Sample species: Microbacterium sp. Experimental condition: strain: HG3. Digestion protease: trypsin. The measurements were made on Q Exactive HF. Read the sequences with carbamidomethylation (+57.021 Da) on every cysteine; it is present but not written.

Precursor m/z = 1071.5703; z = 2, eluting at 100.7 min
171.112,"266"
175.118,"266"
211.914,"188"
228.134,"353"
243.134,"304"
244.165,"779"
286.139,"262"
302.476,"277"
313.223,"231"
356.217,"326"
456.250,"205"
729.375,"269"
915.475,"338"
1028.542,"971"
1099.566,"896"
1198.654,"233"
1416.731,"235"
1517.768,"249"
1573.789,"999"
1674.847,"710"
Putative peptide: AVGIDLGTTNSVVSVLEGGEPK
Posterior probability: 90%
Other possibilities: n/a
PTMs: none
Chemical formula: C92H156N24O34
Explained intensity: 27%
Bonds covered: 5 of 21
Stretches of unproven order: A1-V2, I4-V13, S14-V15, L16-E20, P21-K22
What each peak is:
mz,ion
244.165,y2
228.134,b3
915.475,y9
729.375,y7
171.112,b2
286.139,int GID